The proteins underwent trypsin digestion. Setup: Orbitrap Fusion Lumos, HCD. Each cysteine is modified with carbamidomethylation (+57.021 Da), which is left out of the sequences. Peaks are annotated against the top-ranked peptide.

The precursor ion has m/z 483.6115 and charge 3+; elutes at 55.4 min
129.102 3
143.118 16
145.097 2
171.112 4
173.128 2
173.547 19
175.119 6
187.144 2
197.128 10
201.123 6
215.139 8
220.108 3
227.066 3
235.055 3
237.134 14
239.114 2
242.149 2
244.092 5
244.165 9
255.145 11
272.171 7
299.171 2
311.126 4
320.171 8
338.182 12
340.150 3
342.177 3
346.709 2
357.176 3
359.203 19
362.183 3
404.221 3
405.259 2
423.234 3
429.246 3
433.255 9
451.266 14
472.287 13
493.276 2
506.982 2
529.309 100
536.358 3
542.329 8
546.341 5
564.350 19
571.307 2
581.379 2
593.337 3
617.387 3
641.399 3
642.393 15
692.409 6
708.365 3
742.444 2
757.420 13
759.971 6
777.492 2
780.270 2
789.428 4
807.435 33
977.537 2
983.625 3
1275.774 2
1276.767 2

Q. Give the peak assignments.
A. 175.119 [y1+ +R], 272.171 [y2+ +P], 359.203 [y3+ +S], 472.287 [y4+ +L], 529.309 [y5+ +G], 642.393 [y6+ +L], 757.420 [y7+ +D], 237.134 [b2+ +VH], 338.182 [b3+ +T], 451.266 [b4+ +I], 564.350 [b5+ +L], 692.409 [b6+ +Q], 346.709 [b6++], 807.435 [b7+ +D], 404.221 [b7++], 977.537 [b9+ +LG], 255.145 [y2-NH3+], 342.177 [y3-NH3+], 320.171 [b3-H2O+], 433.255 [b4-H2O+], 546.341 [b5-H2O+], 789.428 [b7-H2O+], 536.358 [a5+], 143.118 [LG-CO internal], 171.112 [LG internal], 173.128 [LS-CO internal], 187.144 [TI-CO internal], 197.128 [TI-H2O internal], 201.123 [LS internal], 215.139 [TI internal], 239.114 [HT internal], 242.149 [LQ internal], 244.092 [QD internal], 357.176 [LQD internal]

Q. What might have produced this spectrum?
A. VHTILQDLGLSPR (99%)

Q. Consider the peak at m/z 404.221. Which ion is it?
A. The peak at m/z 404.221 comes from b7++, that is, the first 7 residues (VHTILQD), charge 2+.